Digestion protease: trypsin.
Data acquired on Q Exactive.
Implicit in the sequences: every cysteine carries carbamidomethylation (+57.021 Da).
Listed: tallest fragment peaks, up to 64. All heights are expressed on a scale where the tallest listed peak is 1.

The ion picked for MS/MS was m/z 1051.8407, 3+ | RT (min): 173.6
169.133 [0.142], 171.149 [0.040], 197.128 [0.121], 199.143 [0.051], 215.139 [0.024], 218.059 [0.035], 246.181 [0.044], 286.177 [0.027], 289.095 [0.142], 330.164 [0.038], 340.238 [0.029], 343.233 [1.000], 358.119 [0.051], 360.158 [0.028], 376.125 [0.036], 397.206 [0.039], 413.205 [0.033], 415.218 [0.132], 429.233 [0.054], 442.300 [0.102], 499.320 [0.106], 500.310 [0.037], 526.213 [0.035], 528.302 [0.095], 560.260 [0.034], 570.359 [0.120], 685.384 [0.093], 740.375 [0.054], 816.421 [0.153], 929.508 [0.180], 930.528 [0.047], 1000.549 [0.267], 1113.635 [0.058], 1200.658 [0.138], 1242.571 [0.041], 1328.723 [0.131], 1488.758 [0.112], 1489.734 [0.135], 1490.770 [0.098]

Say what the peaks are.
246.181 y2 | 343.233 y3 | 442.300 y4 | 499.320 y5 | 570.359 y6 | 685.384 y7 | 816.421 y8 | 929.508 y9 | 1000.549 y10 | 1113.635 y11 | 1200.658 y12 | 1328.723 y14 | 1488.758 y15 | 199.143 b2 | 286.177 b3 | 415.218 b4 | 528.302 b5 | 397.206 b4-H2O | 740.375 b7-H2O | 171.149 a2 | 500.310 a5 | 169.133 int. VP-CO | 197.128 int. VP | 215.139 int. IT | 218.059 int. CG | 289.095 int. CGA | 330.164 int. SEI | 360.158 int. LMD | 376.125 int. CGAS | 429.233 int. VSEI

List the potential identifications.
#1 VVSEITESNGSSSMASVCGASLALMDAGVPVK (firm)

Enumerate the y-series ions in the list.
y2, y3, y4, y5, y6, y7, y8, y9, y10, y11, y12, y14 and y15.